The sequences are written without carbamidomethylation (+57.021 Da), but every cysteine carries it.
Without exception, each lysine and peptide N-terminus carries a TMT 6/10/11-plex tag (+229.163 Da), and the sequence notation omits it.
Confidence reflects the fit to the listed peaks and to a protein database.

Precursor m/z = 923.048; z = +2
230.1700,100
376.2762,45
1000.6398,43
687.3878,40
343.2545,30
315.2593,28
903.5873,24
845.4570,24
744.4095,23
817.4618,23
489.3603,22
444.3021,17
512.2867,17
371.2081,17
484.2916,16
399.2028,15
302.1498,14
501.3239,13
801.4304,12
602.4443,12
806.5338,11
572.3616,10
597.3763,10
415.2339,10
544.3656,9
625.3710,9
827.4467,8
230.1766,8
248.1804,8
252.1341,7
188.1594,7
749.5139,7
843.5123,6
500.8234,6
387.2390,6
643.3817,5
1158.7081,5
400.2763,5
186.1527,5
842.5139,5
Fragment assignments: y1 (376.2762), y2 (489.3603), y3 (602.4443), y4 (749.5139), y5 (806.5338), y6 (903.5873), y7 (1000.6398), y7²⁺ (500.8234), y9 (1158.7081), b1 (343.2545), b2 (444.3021), b3 (501.3239), b4 (572.3616), b5 (687.3878), b6 (744.4095), b7 (845.4570), b7-H2O (827.4467), a1 (315.2593), a4 (544.3656), a7 (817.4618), int PPG (252.1341), int PGF (302.1498), int PPGF (399.2028), int PGFL (415.2339), int PPGFL (512.2867), int PPGFLL (625.3710), tag ion (230.1700)
Candidate: LTGADGTPPGFLLK
How sure: 0.99
Close rivals: none in contention
Formula: C80[13C]8H143N17[15N]2O23; Calculated monoisotopic mass: 1844.0813 Da; Backbone bonds with an ion: 13 of 13; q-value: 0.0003; Species: Rattus norvegicus

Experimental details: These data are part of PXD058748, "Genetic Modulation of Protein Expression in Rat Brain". Species: Rattus norvegicus. Enzyme: trypsin. Instrument used: Orbitrap Fusion. Fragmentation used: HCD.